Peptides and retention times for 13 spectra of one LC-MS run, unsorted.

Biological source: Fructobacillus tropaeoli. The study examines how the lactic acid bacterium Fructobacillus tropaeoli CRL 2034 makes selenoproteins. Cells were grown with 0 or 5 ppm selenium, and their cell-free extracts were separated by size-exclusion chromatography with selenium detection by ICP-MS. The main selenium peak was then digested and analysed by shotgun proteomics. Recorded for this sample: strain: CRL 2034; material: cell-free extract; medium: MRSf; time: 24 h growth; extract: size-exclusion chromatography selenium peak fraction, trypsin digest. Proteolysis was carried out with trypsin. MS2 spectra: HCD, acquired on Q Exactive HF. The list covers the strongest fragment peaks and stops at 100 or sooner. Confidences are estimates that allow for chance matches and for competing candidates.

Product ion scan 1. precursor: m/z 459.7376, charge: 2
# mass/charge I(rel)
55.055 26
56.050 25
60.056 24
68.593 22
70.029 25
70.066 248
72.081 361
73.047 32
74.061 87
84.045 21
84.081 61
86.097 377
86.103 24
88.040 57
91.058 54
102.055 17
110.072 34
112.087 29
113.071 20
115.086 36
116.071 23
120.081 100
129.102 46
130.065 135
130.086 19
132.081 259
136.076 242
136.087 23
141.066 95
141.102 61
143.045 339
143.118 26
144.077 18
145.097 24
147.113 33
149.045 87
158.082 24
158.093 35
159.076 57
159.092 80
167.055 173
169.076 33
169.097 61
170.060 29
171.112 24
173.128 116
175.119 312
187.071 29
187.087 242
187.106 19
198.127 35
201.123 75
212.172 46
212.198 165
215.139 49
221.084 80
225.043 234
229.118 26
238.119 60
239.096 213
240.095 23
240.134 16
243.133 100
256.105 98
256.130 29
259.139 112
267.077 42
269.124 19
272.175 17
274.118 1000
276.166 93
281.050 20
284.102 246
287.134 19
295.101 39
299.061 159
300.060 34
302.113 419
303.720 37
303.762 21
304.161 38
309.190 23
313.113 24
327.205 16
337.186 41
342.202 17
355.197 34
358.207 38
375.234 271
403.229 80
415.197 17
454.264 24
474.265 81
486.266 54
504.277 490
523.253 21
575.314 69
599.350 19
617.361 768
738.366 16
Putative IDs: {"DWLEVTR": 0.99}
Peaks accounted for:
175.119: y1 +R
276.166: y2 +T
375.234: y3 +V
504.277: y4 +E
617.361: y5 +L
302.113: b2 +DW
415.197: b3 +L
158.093: y1-NH3
259.139: y2-NH3
358.207: y3-NH3
486.266: y4-H2O
599.350: y5-H2O
284.102: b2-H2O
88.040: a1
274.118: a2
173.128: internal-VT-CO
201.123: internal-VT
215.139: internal-LE-CO
229.118: internal-EV
243.133: internal-LE
342.202: internal-LEV
72.081: imm V
74.061: imm T
84.045: imm E-H2O
86.097: imm L/I
102.055: imm E
112.087: imm R-NH3
159.092: imm W
tR = 55.0 min

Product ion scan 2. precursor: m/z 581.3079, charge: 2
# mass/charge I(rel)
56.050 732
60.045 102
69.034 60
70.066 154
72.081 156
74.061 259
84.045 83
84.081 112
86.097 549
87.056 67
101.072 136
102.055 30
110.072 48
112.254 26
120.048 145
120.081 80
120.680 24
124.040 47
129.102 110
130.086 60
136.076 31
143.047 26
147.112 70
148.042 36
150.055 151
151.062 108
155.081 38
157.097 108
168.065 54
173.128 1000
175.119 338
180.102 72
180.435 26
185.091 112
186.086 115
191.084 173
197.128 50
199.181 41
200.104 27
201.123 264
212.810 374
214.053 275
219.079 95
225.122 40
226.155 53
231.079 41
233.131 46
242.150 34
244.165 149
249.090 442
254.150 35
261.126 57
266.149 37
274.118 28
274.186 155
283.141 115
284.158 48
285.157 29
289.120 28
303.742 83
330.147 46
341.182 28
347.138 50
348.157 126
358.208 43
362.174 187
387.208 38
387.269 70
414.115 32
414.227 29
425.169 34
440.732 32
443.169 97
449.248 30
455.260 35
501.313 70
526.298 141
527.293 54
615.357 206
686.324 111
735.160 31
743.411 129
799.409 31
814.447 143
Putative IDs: {"SLM(ox)AQNNLVR": 0.99}
Peaks accounted for:
175.119: y1 +R
274.186: y2 +V
387.269: y3 +L
501.313: y4 +N
615.357: y5 +N
743.411: y6 +Q
814.447: y7 +A
201.123: b2 +SL
348.157: b3 +M(ox)
284.158: b3-CH4SO
330.147: b3-H2O
60.045: a1
173.128: a2
347.138: internal-M(ox)AQ
72.081: imm V
84.045: imm Q-NH3
86.097: imm L/I
87.056: imm N
101.072: imm Q
tR = 39.8 min

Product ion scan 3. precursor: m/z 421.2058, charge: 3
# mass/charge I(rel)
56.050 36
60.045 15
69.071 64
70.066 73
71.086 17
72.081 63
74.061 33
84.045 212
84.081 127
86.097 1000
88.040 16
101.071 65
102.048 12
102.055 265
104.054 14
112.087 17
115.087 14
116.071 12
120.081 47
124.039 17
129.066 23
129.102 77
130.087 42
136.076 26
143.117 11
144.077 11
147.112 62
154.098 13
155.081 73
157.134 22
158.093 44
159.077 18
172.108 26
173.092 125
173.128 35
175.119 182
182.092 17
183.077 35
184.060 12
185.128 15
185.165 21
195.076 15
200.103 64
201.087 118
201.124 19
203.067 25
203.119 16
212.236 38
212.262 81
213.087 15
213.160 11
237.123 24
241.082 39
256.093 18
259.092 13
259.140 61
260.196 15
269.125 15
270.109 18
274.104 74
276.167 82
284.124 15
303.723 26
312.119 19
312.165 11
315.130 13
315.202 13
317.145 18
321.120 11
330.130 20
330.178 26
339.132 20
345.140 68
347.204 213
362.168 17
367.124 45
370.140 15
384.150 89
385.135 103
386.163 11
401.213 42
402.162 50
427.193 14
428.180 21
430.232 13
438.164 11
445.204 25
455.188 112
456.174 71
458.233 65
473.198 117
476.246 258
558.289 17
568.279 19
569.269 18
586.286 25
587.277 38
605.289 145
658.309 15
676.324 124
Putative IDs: {"QASDAIAEEATR": 0.99}
Peaks accounted for:
175.119: y1 +R
276.167: y2 +T
347.204: y3 +A
476.246: y4 +E
605.289: y5 +E
676.324: y6 +A
200.103: b2 +QA
402.162: b4 +SD
473.198: b5 +A
586.286: b6 +I
158.093: y1-NH3
330.178: y3-NH3
458.233: y4-H2O
587.277: y5-H2O
658.309: y6-H2O
182.092: b2-H2O
183.077: b2-NH3
269.125: b3-H2O
270.109: b3-NH3
384.150: b4-H2O
385.135: b4-NH3
455.188: b5-H2O
456.174: b5-NH3
101.071: a1
172.108: a2
259.140: a3
445.204: a5
558.289: a6
155.081: internal-AT-H2O
157.134: internal-AI-CO
159.077: internal-AS
173.092: internal-AT
185.128: internal-AI
201.087: internal-AE
203.067: internal-SD
241.082: internal-EE-H2O
256.093: internal-ASD-H2O
259.092: internal-EE
274.104: internal-ASD
312.119: internal-AEE-H2O
330.130: internal-AEE
345.140: internal-ASDA
60.045: imm S
74.061: imm T
84.045: imm E-H2O
86.097: imm L/I
88.040: imm D
102.055: imm E
112.087: imm R-NH3
tR = 36.8 min

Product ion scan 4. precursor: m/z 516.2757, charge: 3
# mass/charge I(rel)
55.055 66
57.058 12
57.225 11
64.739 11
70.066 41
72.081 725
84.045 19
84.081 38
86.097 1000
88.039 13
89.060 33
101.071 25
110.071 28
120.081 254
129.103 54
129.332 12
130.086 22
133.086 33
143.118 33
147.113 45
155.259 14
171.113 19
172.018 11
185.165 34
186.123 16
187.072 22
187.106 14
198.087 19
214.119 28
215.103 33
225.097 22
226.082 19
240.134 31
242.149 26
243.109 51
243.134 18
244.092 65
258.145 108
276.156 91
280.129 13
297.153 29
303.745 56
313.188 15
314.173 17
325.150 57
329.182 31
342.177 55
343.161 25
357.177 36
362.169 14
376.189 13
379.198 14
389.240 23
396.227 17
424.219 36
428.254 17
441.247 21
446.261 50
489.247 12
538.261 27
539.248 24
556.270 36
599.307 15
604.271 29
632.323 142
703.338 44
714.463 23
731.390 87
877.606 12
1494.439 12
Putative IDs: {"QNVVDFLVDAGIEK": 0.99}
Peaks accounted for:
147.113: y1 +K
276.156: y2 +E
389.240: y3 +I
446.261: y4 +G
632.323: y6 +DA
731.390: y7 +V
243.109: b2 +QN
342.177: b3 +V
441.247: b4 +V
556.270: b5 +D
703.338: b6 +F
129.103: y1-H2O
130.086: y1-NH3
258.145: y2-H2O
428.254: y4-H2O
225.097: b2-H2O
226.082: b2-NH3
325.150: b3-NH3
424.219: b4-NH3
538.261: b5-H2O
539.248: b5-NH3
101.071: a1
143.118: internal-GI-CO
171.113: internal-GI
186.123: internal-NV-CO
187.072: internal-DA
187.106: internal-VD-CO
214.119: internal-NV
215.103: internal-VD
242.149: internal-AGI
243.134: internal-IE
244.092: internal-DAG
313.188: internal-NVV
314.173: internal-VVD
343.161: internal-VDAG
357.177: internal-DAGI
362.169: internal-VDF
376.189: internal-DFL
72.081: imm V
84.045: imm E-H2O
84.081: imm K-NH3
86.097: imm L/I
88.039: imm D
120.081: imm F
tR = 69.6 min

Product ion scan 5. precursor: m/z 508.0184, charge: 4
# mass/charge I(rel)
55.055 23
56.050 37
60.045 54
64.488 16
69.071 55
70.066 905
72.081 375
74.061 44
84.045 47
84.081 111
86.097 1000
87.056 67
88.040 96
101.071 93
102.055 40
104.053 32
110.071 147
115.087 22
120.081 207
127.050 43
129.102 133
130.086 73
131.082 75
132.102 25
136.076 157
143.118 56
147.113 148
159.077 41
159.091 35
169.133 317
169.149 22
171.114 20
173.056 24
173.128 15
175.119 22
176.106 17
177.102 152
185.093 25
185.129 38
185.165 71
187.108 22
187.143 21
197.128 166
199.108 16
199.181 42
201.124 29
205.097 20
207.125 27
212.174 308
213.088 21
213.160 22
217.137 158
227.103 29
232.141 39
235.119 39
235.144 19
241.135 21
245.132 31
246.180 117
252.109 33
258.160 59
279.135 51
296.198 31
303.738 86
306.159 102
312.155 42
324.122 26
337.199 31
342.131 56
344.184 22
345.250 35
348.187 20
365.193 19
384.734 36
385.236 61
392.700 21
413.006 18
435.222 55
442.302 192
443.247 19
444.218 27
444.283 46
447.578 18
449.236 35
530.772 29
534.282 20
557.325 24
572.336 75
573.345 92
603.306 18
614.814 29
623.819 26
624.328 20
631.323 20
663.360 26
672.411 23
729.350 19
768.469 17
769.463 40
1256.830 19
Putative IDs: {"IGGHAQVPHYVSPEDPVVK": 0.99}
Peaks accounted for:
147.113: y1 +K
74.061: y1++
246.180: y2 +V
345.250: y3 +V
173.128: y3++
442.302: y4 +P
557.325: y5 +D
171.114: b2 +IG
365.193: b4 +GH
663.360: b7 +AQV
449.236: b9++ +PH
530.772: b10++ +Y
623.819: b12++ +VS
129.102: y1-H2O
130.086: y1-NH3
614.814: b12-H2O++
143.118: a2
337.199: a4
169.133: internal-VP-CO
185.093: internal-SP
187.108: internal-VS
197.128: internal-VP
199.108: internal-PE-CO
207.125: internal-PH-CO
213.088: internal-DP
227.103: internal-PE
235.119: internal-PH
252.109: internal-GGH
296.198: internal-PVV
312.155: internal-DPV
324.122: internal-PED-H2O
342.131: internal-PED
60.045: imm S
70.066: imm P
72.081: imm V
84.045: imm E-H2O
84.081: imm K-NH3
86.097: imm L/I
88.040: imm D
101.071: imm Q
102.055: imm E
110.071: imm H
136.076: imm Y
tR = 48.9 min

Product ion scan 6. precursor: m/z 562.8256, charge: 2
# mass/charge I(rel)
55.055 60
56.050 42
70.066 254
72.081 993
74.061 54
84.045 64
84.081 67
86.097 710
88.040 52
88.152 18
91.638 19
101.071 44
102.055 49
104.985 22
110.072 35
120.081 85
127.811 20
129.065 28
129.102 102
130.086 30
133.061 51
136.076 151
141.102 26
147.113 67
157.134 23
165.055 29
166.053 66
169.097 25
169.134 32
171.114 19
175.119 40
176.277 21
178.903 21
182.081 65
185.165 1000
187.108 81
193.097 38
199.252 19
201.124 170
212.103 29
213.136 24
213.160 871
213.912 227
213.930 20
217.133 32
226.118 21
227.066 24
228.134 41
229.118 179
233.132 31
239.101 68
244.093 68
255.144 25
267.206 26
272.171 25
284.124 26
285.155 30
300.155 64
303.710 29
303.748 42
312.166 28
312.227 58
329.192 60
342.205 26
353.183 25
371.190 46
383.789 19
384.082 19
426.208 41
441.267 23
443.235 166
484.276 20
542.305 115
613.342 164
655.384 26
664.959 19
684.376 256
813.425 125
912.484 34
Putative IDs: {"VLVEAAVNGPR": 0.99}
Peaks accounted for:
175.119: y1 +R
272.171: y2 +P
329.192: y3 +G
443.235: y4 +N
542.305: y5 +V
613.342: y6 +A
684.376: y7 +A
813.425: y8 +E
912.484: y9 +V
213.160: b2 +VL
312.227: b3 +V
441.267: b4 +E
255.144: y2-NH3
312.166: y3-NH3
426.208: y4-NH3
185.165: a2
171.114: internal-AV
201.124: internal-VE-CO
229.118: internal-VE
285.155: internal-AVN
300.155: internal-VEA
371.190: internal-VEAA
70.066: imm P
72.081: imm V
84.045: imm E-H2O
86.097: imm L/I
102.055: imm E
tR = 44.9 min

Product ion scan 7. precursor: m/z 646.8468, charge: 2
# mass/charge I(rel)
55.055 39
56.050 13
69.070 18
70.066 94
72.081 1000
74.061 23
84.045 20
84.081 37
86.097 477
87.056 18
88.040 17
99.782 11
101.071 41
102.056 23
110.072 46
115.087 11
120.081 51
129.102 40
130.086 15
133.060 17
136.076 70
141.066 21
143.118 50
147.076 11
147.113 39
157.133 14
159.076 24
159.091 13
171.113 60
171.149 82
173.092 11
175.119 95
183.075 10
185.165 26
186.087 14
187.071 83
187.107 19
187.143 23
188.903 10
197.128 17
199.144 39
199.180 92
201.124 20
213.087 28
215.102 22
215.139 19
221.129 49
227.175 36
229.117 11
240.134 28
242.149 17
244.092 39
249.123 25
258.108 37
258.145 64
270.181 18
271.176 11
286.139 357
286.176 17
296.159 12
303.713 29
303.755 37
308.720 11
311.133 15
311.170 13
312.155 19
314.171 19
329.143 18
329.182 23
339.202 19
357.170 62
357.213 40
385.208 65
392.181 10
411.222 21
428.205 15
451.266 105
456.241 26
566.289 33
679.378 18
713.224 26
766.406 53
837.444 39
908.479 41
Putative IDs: {"ADVVAASLDYLR": 0.99}
Peaks accounted for:
175.119: y1 +R
451.266: y3 +YL
566.289: y4 +D
679.378: y5 +L
766.406: y6 +S
837.444: y7 +A
908.479: y8 +A
187.071: b2 +AD
286.139: b3 +V
385.208: b4 +V
456.241: b5 +A
271.176: y2-NH3
159.076: a2
258.145: a3
357.213: a4
143.118: internal-VA-CO
171.113: internal-VA
171.149: internal-VV-CO
187.107: internal-DV-CO
199.144: internal-VV
201.124: internal-SL
215.102: internal-DV
229.117: internal-LD
242.149: internal-VAA
270.181: internal-VVA
314.171: internal-DVV
329.182: internal-VAAS
392.181: internal-LDY
72.081: imm V
86.097: imm L/I
88.040: imm D
136.076: imm Y
tR = 61.0 min

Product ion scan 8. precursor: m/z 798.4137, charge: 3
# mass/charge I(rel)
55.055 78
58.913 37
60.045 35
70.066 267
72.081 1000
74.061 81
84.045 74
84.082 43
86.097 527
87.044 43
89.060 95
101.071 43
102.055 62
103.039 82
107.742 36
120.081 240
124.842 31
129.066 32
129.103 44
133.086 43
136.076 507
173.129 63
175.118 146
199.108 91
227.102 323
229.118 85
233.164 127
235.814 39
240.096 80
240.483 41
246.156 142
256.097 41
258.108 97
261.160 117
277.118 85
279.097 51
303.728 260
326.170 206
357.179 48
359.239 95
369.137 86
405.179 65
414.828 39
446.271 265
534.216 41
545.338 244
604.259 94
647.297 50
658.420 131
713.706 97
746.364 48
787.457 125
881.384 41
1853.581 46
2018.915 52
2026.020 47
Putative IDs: {"LFEQEVPEVYDGTVEIVSIAR": 0.99}
Peaks accounted for:
175.118: y1 +R
246.156: y2 +A
359.239: y3 +I
446.271: y4 +S
545.338: y5 +V
658.420: y6 +I
787.457: y7 +E
261.160: b2 +LF
647.297: b5 +EQE
746.364: b6 +V
233.164: a2
199.108: internal-PE-CO
227.102: internal-PE
229.118: internal-EV
240.096: internal-EQ-H2O
258.108: internal-EQ
277.118: internal-FE
279.097: internal-YD
326.170: internal-EVP
534.216: internal-FEQE
604.259: internal-PEVYD
60.045: imm S
70.066: imm P
72.081: imm V
74.061: imm T
84.045: imm E-H2O
86.097: imm L/I
101.071: imm Q
102.055: imm E
120.081: imm F
136.076: imm Y
tR = 71.4 min

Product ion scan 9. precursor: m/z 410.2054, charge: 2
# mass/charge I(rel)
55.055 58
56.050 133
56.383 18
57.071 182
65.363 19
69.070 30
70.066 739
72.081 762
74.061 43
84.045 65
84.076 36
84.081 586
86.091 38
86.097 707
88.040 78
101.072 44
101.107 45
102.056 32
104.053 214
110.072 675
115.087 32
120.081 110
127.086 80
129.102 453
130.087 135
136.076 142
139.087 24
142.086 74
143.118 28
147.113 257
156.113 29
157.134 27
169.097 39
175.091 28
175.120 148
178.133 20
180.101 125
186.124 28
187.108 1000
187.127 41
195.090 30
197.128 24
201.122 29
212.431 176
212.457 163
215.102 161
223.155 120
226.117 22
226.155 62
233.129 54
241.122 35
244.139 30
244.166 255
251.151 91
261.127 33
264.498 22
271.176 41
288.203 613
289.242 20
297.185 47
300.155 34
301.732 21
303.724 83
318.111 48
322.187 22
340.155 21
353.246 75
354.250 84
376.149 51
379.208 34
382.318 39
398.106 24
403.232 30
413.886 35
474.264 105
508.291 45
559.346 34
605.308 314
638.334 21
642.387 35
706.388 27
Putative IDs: {"DVMADLR": 0.95}
Peaks accounted for:
175.120: y1 +R
288.203: y2 +L
403.232: y3 +D
474.264: y4 +A
605.308: y5 +M
215.102: b2 +DV
271.176: y2-NH3
88.040: a1
187.108: a2
300.155: internal-ADL
318.111: internal-MAD
72.081: imm V
86.097: imm L/I
104.053: imm M
tR = 47.5 min

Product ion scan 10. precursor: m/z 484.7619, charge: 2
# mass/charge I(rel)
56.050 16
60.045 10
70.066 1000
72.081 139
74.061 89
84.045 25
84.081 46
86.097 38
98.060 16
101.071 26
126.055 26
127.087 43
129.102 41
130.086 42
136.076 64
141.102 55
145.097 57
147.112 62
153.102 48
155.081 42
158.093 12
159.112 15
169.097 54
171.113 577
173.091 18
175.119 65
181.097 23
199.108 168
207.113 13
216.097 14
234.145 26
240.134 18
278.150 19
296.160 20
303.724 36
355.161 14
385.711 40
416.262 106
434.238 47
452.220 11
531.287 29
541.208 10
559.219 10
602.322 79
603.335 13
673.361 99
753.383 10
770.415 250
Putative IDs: {"TPPAADQLR": 0.99}
Peaks accounted for:
175.119: y1 +R
416.262: y3 +QL
531.287: y4 +D
602.322: y5 +A
673.361: y6 +A
770.415: y7 +P
385.711: y7++
434.238: y8++ +P
199.108: b2 +TP
296.160: b3 +P
158.093: y1-NH3
753.383: y7-NH3
181.097: b2-H2O
278.150: b3-H2O
74.061: a1
171.113: a2
141.102: internal-PA-CO
169.097: internal-PA
240.134: internal-PAA
355.161: internal-PAAD
70.066: imm P
84.045: imm Q-NH3
86.097: imm L/I
101.071: imm Q
tR = 34.2 min

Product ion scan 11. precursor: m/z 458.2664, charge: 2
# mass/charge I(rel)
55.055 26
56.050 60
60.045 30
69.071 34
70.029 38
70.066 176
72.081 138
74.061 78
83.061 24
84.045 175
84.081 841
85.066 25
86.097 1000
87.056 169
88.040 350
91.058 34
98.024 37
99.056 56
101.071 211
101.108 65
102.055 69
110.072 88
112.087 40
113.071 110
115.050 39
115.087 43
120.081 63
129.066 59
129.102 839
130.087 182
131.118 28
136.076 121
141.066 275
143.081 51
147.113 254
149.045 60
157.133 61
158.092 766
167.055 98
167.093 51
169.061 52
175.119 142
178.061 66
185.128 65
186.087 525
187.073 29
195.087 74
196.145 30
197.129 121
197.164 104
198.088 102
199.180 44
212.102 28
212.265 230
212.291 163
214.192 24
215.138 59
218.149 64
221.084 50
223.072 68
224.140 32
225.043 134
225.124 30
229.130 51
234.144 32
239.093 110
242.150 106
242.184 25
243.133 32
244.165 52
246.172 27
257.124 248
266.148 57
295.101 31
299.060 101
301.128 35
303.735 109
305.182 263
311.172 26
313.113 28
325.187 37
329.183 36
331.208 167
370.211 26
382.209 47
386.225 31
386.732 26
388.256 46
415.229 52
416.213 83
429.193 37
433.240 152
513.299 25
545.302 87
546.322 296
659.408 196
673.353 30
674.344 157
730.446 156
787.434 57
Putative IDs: {"NAAILQSAK": 0.99}
Peaks accounted for:
147.113: y1 +K
218.149: y2 +A
305.182: y3 +S
433.240: y4 +Q
546.322: y5 +L
659.408: y6 +I
730.446: y7 +A
186.087: b2 +NA
257.124: b3 +A
370.211: b4 +I
129.102: y1-H2O
130.087: y1-NH3
415.229: y4-H2O
416.213: y4-NH3
169.061: b2-NH3
87.056: a1
158.092: a2
229.130: a3
311.172: internal-LQS-H2O
329.183: internal-LQS
60.045: imm S
84.045: imm Q-NH3
84.081: imm K-NH3
86.097: imm L/I
101.071: imm Q
101.108: imm K
tR = 36.4 min

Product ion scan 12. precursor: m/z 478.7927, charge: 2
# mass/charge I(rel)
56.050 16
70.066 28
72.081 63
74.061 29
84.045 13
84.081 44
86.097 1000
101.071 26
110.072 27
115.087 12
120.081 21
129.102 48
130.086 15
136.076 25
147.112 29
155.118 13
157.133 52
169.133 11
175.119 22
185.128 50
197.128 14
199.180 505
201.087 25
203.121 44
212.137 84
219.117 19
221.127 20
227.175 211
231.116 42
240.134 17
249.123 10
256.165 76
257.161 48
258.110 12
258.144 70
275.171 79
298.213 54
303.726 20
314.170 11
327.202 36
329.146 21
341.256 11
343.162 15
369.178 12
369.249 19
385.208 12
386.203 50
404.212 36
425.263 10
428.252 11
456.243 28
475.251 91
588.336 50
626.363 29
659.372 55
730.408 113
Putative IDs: {"LLAAIAEQK": 0.99}
Peaks accounted for:
147.112: y1 +K
275.171: y2 +Q
404.212: y3 +E
475.251: y4 +A
588.336: y5 +I
659.372: y6 +A
730.408: y7 +A
227.175: b2 +LL
298.213: b3 +A
369.249: b4 +A
129.102: y1-H2O
130.086: y1-NH3
257.161: y2-H2O
258.144: y2-NH3
386.203: y3-H2O
199.180: a2
341.256: a4
157.133: internal-LA-CO
185.128: internal-LA
201.087: internal-AE
256.165: internal-LAA
258.110: internal-EQ
314.170: internal-IAE
327.202: internal-AAIA
329.146: internal-AEQ
385.208: internal-AIAE
84.045: imm E-H2O
84.081: imm K-NH3
86.097: imm L/I
101.071: imm Q
tR = 46.0 min

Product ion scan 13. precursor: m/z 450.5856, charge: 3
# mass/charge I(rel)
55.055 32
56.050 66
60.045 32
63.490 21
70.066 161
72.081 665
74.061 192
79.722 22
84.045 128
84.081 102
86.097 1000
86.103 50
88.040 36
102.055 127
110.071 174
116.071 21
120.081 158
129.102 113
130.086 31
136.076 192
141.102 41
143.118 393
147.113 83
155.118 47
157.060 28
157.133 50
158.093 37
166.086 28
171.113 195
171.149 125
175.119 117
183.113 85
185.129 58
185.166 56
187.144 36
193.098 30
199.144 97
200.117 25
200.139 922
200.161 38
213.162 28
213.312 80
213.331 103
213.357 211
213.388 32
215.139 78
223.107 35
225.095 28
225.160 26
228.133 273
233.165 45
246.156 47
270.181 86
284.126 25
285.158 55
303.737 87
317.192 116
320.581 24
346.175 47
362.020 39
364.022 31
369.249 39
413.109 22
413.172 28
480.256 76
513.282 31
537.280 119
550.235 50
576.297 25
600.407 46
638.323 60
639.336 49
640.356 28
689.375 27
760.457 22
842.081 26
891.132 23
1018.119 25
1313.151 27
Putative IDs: {"AVVVLTETGYAAR": 0.99}
Peaks accounted for:
175.119: y1 +R
246.156: y2 +A
317.192: y3 +A
480.256: y4 +Y
537.280: y5 +G
638.323: y6 +T
171.113: b2 +AV
270.181: b3 +V
369.249: b4 +V
158.093: y1-NH3
143.118: a2
72.081: imm V
74.061: imm T
84.045: imm E-H2O
86.097: imm L/I
102.055: imm E
136.076: imm Y
tR = 51.8 min